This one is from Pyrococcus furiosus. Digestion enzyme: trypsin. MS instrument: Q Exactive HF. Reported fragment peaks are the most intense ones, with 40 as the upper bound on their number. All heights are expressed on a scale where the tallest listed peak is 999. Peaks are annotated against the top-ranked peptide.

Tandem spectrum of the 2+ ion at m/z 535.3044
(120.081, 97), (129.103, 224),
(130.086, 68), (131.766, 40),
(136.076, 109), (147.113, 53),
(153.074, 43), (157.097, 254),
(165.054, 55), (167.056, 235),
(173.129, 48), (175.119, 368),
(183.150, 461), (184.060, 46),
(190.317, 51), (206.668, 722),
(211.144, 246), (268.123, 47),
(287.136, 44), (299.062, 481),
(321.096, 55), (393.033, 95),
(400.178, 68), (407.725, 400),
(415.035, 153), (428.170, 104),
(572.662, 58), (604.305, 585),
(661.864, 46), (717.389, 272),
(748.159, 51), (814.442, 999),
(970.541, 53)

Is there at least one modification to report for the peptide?
No, there is none to report.

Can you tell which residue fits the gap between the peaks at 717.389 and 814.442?
For a gap of 97.053, the match is proline (P), with residue mass 97.053.

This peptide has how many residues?
Length: 10 residues.

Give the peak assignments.
175.119 [y1 +R], 604.305 [y5], 717.389 [y6 +L], 814.442 [y7 +P], 407.725 [y7(2+)], 970.541 [y9 +GV], 157.097 [b2 +VG], 287.136 [y2-NH3], 129.103 [a2], 183.150 [internal PL-CO], 211.144 [internal PL]

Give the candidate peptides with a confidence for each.
VGVPLNSVER
Match probability: 99%

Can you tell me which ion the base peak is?
The ion y7 gives the peak at m/z 814.442; it corresponds to the last 7 residues (PLNSVER), charge 1+.